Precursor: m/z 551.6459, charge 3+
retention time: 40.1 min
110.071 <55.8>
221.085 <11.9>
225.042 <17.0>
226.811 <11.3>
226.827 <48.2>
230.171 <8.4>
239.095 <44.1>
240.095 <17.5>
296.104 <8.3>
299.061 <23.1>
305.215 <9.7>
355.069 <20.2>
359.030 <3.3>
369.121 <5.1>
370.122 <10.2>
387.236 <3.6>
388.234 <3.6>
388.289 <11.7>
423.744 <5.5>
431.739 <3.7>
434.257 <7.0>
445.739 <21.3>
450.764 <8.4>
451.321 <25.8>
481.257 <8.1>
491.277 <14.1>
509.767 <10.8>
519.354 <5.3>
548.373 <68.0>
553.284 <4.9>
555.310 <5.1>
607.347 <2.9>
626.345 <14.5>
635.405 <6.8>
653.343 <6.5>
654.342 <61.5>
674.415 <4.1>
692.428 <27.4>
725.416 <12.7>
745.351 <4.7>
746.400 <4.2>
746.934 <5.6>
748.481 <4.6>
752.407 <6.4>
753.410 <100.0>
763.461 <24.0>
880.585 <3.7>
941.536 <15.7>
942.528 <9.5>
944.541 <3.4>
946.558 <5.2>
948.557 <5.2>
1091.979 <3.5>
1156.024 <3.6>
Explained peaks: imm H = 110.071 | tag ion = 305.215 | b1 = 434.257 | b5^2 = 445.739 | y6^2 = 450.764 | y1 = 451.321 | b6^2 = 481.257 | b2 = 491.277 | b7^2 = 509.767 | y2 = 548.373 | b8^2 = 553.284 | a3 = 626.345 | y3 = 635.405 | b3 = 654.342 | y4-H2O = 674.415 | y4 = 692.428 | a4 = 725.416 | b4 = 753.410 | y5 = 763.461
Sequences that fit: {"[TMTpro]-EGYVHAGSPK[TMTpro]": 0.99}
Precursor error: -1.2 ppm | Share of listed intensity explained: 58% | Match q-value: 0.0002 | Protein match: UDP-N-acetylglucosamine 1-carboxyvinyltransferase (murA, Q6MRK7) | Organism: Bdellovibrio bacteriovorus | Precursor neutral mass: 1651.916 Da

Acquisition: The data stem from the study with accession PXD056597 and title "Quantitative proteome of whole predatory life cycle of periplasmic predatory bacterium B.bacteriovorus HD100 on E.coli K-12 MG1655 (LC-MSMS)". Species of origin: Bdellovibrio bacteriovorus HD100. Conditions of this sample: strain: HD100 and K-12 MG1655; material: cell pellet; genotype: wild type; medium: Ca/HEPES buffer. The peptides result from digestion with trypsin. MS instrument: Orbitrap Fusion Lumos.